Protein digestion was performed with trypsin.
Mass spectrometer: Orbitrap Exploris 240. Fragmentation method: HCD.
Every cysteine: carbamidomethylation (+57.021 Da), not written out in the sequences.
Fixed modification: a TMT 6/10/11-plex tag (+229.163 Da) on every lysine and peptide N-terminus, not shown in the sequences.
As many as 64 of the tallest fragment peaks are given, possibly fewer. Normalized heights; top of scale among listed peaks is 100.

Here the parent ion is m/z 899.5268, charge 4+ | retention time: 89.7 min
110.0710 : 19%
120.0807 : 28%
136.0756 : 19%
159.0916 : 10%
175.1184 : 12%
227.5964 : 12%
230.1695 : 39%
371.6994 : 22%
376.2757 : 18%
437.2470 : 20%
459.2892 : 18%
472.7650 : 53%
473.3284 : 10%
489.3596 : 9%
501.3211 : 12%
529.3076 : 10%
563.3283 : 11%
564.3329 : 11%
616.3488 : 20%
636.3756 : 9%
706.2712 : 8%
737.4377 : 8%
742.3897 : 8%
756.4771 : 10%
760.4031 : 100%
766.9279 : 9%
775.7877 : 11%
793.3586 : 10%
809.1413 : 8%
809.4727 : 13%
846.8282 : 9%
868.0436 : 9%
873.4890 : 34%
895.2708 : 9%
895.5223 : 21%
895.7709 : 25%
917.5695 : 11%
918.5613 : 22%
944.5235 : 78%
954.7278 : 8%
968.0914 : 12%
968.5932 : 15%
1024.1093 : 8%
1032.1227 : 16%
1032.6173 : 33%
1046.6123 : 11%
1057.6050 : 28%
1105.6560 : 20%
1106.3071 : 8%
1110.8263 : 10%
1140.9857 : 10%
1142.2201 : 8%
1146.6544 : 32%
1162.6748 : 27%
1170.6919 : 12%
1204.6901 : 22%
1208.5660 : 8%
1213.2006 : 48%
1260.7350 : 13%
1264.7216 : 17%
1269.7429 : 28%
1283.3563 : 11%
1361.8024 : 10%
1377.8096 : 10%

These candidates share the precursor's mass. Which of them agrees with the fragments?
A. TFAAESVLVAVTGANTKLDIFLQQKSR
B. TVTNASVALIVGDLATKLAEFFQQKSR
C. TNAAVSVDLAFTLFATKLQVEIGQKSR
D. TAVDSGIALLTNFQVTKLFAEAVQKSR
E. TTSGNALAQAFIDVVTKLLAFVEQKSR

TAVDSGIALLTNFQVTKLFAEAVQKSR, candidate D. In terms of matched b and y ions, the counts are 4 for A, 2 for B, 6 for C, 26 for D and 2 for E.

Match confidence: almost certain, 99%
Fragment assignments: imm. F (120.0807); y1+ (175.1184); tag ion (230.1695); y6++ (459.2892); a3+ (473.3284); b3+ (501.3211); b4+ (616.3488); y15+++ (737.4377); b6-H2O+ (742.3897); b6+ (760.4031); y17+++ (809.1413); y17+++ isotope (809.4727); y18+++ (846.8282); y11++ (868.0436); b7+ (873.4890); p-NH3++++ (895.2708); p-NH3++++ isotope (895.5223); p-NH3++++ 2nd isotope (895.7709); y6+ (917.5695); y12++ (918.5613); b8+ (944.5235); y13++ (968.0914); y13++ isotope (968.5932); y14++ (1032.1227); y14++ isotope (1032.6173); y7+ (1046.6123); b9+ (1057.6050); y15++ (1105.6560); b26+++ (1140.9857); y16++ (1162.6748); b10+ (1170.6919); y17-NH3++ (1204.6901); y17++ (1213.2006); y18-H2O++ (1260.7350); y9+ (1264.7216); y18++ (1269.7429); y20++ (1361.8024); y10+ (1377.8096)